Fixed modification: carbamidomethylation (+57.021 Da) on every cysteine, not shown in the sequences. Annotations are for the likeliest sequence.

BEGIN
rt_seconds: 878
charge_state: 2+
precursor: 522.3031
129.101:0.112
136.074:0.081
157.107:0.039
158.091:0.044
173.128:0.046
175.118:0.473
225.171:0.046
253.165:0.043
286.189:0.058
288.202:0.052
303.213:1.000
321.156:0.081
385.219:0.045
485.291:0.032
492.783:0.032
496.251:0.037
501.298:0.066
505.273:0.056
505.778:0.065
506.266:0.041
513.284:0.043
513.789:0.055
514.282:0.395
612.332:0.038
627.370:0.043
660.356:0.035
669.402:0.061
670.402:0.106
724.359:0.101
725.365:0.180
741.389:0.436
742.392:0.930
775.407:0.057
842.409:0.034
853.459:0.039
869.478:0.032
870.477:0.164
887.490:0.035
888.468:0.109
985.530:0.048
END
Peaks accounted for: y2 = 303.213; y1 = 175.118; b6 = 741.389; y7-NH3 = 870.477; b6-NH3 = 724.359; y2-NH3 = 286.189; parent-NH3^2+ = 513.789; y1-NH3 = 158.091; b2-NH3 = 253.165; b4 = 513.284; y1-H2O = 157.107; b4-NH3 = 496.251; y7 = 887.490; y5 = 660.356; b7 = 869.478
Candidate peptides:
1) RLNELDKR	confident, 99%
Error: +3.2 ppm
Cleavages seen: 5 of 7
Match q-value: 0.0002
Order not shown by the fragments: L2-N3, L5-D6

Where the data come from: The sample is from Mus musculus. Sample details: material: liver; extract: carbamyl-lysine peptide immunoenrichment. Protein cleavage by trypsin. Instrument: Orbitrap Fusion Lumos, HCD.